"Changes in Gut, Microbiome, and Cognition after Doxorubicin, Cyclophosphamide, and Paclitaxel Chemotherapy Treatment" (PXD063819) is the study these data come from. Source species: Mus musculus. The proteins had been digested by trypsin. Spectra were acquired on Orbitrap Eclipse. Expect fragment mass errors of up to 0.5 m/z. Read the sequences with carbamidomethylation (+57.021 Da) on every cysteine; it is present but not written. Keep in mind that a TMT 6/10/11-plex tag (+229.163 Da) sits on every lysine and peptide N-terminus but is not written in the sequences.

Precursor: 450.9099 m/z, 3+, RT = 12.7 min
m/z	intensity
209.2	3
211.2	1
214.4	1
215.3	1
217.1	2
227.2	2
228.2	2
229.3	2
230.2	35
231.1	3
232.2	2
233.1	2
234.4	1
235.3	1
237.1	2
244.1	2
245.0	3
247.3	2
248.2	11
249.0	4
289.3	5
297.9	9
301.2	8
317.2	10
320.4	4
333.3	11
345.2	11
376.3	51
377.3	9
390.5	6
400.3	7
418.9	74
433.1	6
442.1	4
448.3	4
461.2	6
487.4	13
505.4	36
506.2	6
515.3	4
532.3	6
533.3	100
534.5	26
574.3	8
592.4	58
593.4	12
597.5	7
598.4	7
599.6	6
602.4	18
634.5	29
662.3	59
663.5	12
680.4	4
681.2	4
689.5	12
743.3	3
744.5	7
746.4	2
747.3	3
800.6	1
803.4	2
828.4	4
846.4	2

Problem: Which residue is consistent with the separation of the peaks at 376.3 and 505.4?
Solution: The distance between the peaks is 129.1, which fits the residue mass of glutamate (E), 129.0.

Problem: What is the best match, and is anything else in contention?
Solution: STDEPSEK, 0.99

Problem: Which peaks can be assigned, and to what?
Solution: 376.3 = y1; 505.4 = y2; 592.4 = y3; 689.5 = y4; 345.2 = y4 2+; 317.2 = b1; 533.3 = b3; 662.3 = b4; 846.4 = b6; 487.4 = y2-H2O; 400.3 = b2-H2O; 515.3 = b3-H2O; 828.4 = b6-H2O; 289.3 = a1; 377.3 = y1 13C; 506.2 = y2 13C; 534.5 = b3 13C; 593.4 = y3 13C; 663.5 = b4 13C

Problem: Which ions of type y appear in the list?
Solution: y1, y2, y3 and y4.

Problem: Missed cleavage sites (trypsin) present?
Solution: Missed cleavages: none.

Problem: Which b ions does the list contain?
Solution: b1, b3, b4 and b6.

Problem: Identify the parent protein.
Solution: Fructose-1,6-bisphosphatase 1 (Fbp1, Q9QXD6), residues 144 to 151.